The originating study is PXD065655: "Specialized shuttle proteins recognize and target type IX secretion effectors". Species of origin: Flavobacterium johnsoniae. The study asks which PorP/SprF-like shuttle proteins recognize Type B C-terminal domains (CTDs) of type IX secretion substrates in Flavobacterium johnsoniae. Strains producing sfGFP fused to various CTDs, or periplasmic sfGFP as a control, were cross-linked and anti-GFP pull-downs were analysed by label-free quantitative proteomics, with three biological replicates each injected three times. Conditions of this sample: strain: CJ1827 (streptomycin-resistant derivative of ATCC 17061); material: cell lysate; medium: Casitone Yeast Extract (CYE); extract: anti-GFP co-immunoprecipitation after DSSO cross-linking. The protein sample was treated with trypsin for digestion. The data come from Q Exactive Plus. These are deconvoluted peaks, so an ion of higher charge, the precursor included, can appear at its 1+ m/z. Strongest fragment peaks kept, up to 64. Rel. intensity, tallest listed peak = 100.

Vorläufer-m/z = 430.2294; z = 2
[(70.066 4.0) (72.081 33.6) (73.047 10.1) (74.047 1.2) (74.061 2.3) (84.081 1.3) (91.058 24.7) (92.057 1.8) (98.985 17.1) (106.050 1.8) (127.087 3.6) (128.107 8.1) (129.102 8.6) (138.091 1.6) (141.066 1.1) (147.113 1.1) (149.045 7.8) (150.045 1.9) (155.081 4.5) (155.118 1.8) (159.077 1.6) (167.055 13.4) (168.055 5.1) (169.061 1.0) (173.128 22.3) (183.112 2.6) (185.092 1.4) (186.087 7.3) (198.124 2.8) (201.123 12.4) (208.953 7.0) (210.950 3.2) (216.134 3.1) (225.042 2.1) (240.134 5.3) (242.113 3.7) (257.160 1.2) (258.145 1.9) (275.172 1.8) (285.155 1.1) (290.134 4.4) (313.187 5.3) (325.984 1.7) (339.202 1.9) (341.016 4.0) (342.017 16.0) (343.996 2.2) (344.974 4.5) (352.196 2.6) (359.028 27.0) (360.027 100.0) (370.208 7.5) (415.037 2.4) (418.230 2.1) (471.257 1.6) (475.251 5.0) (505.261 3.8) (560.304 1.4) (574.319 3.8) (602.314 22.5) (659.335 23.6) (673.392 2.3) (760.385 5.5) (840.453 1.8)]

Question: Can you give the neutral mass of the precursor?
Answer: Mass (neutral) 858.444 Da, computed as (m/z − 1.00728) × 2.

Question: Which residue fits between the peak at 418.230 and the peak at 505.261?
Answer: It works out to 87.031, which fits serine (S) (residue mass 87.032).

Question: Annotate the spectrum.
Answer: 70.066 = imm. P; 72.081 = imm. V; 74.061 = imm. T; 84.081 = imm. K-NH3; 106.050 = y_1; 173.128 = a_2; 183.112 = b_2-H2O; 201.123 = b_2; 240.134 = b_3-H2O; 242.113 = int GPS; 258.145 = b_3; 290.134 = y_3; 313.187 = int PSK; 370.208 = int GPSK; 418.230 = y_4; 505.261 = y_5; 602.314 = y_6; 659.335 = y_7; 760.385 = y_8

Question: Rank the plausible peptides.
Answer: VTGPSKPSS
Reliability: 0.99

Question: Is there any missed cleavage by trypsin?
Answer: There are none.

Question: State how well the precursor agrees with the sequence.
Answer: The mass error is -0.5 ppm, as the calculated m/z is 430.2296.

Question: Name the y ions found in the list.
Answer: y1, y3, y4, y5, y6, y7 and y8.

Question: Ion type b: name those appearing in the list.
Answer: b2 and b3.